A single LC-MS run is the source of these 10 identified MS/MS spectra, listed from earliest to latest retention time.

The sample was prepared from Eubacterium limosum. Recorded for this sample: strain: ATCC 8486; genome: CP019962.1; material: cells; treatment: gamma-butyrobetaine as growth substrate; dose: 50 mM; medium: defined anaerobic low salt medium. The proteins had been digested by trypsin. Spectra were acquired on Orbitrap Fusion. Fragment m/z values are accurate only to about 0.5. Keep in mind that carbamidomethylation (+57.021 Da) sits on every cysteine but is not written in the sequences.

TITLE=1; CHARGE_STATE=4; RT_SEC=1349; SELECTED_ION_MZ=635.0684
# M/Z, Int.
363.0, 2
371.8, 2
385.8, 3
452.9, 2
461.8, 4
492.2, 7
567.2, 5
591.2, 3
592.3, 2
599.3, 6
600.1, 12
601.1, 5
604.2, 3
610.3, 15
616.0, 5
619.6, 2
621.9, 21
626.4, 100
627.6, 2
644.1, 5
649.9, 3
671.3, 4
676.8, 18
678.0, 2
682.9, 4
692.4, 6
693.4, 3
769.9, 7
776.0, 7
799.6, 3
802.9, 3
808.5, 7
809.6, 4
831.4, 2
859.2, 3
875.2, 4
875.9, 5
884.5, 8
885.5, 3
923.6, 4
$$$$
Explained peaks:
363.0,y3
492.2,y4
692.4,y6
884.5,y16²⁺
671.3,b6
676.8,b19-H2O³⁺
610.3,b17-H2O³⁺ or b17-NH3³⁺
693.4,y6 isotope
Top candidate: IVDKNTVEVTKEDGSTETVETDK
Confidence in the match: 0.90
Runners-up: none close
Precursor error: +2.1 ppm; Neutral mass: 2536.244 Da

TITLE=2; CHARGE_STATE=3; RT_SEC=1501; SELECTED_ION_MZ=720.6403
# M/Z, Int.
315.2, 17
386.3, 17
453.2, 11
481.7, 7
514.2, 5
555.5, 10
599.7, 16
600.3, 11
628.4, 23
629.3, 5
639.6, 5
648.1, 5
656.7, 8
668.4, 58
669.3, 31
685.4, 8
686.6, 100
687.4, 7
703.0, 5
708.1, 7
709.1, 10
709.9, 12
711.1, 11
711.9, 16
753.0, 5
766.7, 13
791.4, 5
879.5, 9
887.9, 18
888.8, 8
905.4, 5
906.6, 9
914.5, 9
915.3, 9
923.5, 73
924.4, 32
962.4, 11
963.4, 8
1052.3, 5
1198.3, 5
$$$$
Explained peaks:
315.2,y3
386.3,y4
514.2,y5
628.4,y6
791.4,y7
905.4,y9
453.2,y9²⁺
962.4,y10
481.7,y10²⁺
555.5,y11²⁺
708.1,b8
1198.3,b12
599.7,b12²⁺
656.7,b14²⁺
685.4,b15²⁺
766.7,b16²⁺
887.9,b18²⁺
923.5,b19²⁺
914.5,b19-H2O²⁺
629.3,y6 isotope
963.4,y10 isotope
Top candidate: NDGGGSGYNDNFGGGYNQAPAK
Confidence in the match: 0.90
Runners-up: none close
Precursor error: +2.3 ppm; Neutral mass: 2158.899 Da

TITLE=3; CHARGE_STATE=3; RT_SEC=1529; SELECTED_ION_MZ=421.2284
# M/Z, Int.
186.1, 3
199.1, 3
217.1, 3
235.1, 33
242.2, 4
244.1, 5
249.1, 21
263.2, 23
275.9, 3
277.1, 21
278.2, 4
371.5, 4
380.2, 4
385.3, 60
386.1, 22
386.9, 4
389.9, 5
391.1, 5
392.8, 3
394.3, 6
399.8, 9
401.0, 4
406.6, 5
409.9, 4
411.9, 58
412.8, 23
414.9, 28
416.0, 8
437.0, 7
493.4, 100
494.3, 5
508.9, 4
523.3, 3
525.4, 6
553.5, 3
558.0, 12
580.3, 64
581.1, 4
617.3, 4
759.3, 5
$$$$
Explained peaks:
244.1,y2
759.3,y6
380.2,y6²⁺
493.4,y8²⁺
558.0,y9²⁺
277.1,b2
249.1,a2
Top candidate: FELIEEEKPK
Confidence in the match: 0.99
Runners-up: none close
Precursor error: +2.5 ppm; Neutral mass: 1260.663 Da

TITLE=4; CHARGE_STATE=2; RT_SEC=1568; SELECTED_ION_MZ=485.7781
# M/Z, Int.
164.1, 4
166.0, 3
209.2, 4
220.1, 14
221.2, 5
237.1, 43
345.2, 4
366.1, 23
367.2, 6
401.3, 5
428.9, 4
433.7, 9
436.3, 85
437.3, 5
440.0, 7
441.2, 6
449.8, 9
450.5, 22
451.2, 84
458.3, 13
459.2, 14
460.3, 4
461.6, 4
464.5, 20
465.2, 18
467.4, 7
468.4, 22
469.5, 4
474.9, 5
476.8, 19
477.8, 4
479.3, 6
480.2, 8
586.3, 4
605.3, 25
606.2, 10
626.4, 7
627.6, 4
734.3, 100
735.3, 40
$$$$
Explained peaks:
345.2,y3
458.3,y4
605.3,y5
734.3,y6
436.3,y7²⁺
237.1,b2
366.1,b3
626.4,b5
220.1,b2-NH3
209.2,a2
476.8,precursor-H2O²⁺
367.2,b3 isotope
606.2,y5 isotope
735.3,y6 isotope
Top candidate: VHEFLGLR
Confidence in the match: 0.99
Runners-up: none close
Precursor error: +2.1 ppm; Neutral mass: 969.542 Da

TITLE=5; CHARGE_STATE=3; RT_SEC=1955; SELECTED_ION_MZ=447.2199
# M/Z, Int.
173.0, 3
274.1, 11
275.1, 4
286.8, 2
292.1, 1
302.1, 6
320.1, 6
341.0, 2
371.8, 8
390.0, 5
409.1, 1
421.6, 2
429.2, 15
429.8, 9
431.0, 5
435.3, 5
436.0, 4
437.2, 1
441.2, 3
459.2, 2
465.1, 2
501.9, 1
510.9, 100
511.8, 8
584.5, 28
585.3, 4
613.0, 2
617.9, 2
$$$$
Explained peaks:
371.8,y6²⁺
429.2,y7²⁺
510.9,y8²⁺
584.5,y9²⁺
390.0,y9³⁺
613.0,y10²⁺
173.0,b2
320.1,b3
302.1,b3-H2O
Top candidate: DGFYDGLIFHR
Confidence in the match: 0.99
Runners-up: none close
Precursor error: +1.6 ppm; Neutral mass: 1338.638 Da

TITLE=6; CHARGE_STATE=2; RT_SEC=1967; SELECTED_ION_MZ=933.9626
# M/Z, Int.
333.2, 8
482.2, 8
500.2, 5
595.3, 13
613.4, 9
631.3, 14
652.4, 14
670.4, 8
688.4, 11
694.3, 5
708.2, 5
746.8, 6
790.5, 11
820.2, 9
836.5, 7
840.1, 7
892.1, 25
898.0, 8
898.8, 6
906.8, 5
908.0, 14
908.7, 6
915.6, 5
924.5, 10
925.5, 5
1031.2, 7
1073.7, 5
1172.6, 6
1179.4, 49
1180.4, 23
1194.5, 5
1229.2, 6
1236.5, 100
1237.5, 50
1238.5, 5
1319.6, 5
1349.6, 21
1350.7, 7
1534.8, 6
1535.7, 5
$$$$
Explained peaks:
333.2,y3
708.2,y6
836.5,y7
1179.4,y10
1236.5,y11
1349.6,y12
790.5,y14²⁺
840.1,y15²⁺
631.3,b6
688.4,b7
1031.2,b10
1534.8,b14
500.2,b5-H2O
613.4,b6-H2O
670.4,b7-H2O
924.5,precursor-H2O²⁺
1180.4,y10 isotope
1237.5,y11 isotope
1350.7,y12 isotope
1535.7,b14 isotope
Top candidate: STVTEIGPM[+15.9949]VQDFIGEK
Confidence in the match: 0.99
Runners-up: none close
Precursor error: +1.4 ppm; Neutral mass: 1865.911 Da

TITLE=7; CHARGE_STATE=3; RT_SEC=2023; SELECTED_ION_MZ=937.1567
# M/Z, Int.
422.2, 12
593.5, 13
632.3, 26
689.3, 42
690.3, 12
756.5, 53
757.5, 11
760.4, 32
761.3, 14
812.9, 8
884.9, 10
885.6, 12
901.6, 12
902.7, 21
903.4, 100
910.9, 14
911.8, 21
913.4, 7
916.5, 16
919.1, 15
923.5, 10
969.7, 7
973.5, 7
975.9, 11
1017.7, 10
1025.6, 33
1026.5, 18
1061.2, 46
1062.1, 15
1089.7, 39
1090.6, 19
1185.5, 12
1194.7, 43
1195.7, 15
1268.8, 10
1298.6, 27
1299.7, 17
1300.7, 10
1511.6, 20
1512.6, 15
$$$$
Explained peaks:
422.2,y3
632.3,y5
689.3,y6
760.4,y7
973.5,y9
1511.6,y13
756.5,y13²⁺
812.9,y14²⁺
923.5,b8
593.5,b10²⁺
1298.6,b11
919.1,b15²⁺
975.9,b16²⁺
1025.6,b17²⁺
1061.2,b18²⁺
1089.7,b19²⁺
1194.7,b21²⁺
885.6,y15-H2O²⁺
1185.5,b10 or b21-H2O²⁺
690.3,y6 isotope
761.3,y7 isotope
1512.6,y13 isotope
Top candidate: IKELNPEVVYIPDYYNVAGPIM[+15.9949]QK
Confidence in the match: 0.90
Runners-up: none close
Precursor error: +2.7 ppm; Neutral mass: 2808.448 Da

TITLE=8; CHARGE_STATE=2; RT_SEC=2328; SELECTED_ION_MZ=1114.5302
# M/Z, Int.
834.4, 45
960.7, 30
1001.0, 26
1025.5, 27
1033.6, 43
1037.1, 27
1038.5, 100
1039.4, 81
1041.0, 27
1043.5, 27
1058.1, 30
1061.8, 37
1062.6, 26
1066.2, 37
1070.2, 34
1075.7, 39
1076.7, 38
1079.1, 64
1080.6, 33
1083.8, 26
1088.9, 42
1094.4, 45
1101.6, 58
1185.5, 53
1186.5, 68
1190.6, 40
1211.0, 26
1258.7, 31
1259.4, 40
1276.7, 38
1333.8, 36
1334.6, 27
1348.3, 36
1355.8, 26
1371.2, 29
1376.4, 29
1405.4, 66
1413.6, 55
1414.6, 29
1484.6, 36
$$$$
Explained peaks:
834.4,y7
1038.5,y9
1185.5,y10
1413.6,y12
1484.6,y13
1058.1,y19²⁺
1043.5,b10
1190.6,b11
1025.5,b10-H2O
1039.4,y9 isotope
1414.6,y12 isotope
Top candidate: ISSVIDEADLFGFDMQGEVR
Confidence in the match: 0.90
Runners-up: none close
Precursor error: -0.4 ppm; Neutral mass: 2227.046 Da

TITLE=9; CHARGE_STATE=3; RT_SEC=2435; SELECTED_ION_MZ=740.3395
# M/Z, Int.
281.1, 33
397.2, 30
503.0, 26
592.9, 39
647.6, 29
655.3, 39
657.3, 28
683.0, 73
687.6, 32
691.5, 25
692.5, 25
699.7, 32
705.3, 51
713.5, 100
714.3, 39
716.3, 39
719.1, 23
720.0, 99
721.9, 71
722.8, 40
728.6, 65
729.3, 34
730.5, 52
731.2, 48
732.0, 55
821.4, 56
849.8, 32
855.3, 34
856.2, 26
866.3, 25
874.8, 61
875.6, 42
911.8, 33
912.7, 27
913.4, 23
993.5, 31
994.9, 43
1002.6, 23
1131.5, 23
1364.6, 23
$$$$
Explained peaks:
397.2,y3
655.3,y5
855.3,y7
699.7,y12²⁺
692.5,b6
647.6,b11²⁺
1364.6,b12
683.0,b12²⁺
911.8,b16²⁺
993.5,b17²⁺
730.5,b13-H2O²⁺
Top candidate: NDYADLEPVFEALSEEYSK
Confidence in the match: 0.90
Runners-up: none close
Precursor error: +0.6 ppm; Neutral mass: 2217.997 Da

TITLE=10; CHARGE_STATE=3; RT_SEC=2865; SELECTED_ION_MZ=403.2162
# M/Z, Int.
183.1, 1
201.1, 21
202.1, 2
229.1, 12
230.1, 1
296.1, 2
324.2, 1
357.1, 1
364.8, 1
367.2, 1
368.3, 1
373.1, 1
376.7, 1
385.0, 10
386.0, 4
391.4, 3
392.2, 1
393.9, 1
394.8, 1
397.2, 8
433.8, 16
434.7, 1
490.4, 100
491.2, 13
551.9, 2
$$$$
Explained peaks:
433.8,y7²⁺
490.4,y8²⁺
229.1,b2
201.1,a2
397.2,precursor-H2O³⁺
Top candidate: DLLNEHLPEK
Confidence in the match: 0.90
Runners-up: none close
Precursor error: +1.9 ppm; Neutral mass: 1206.627 Da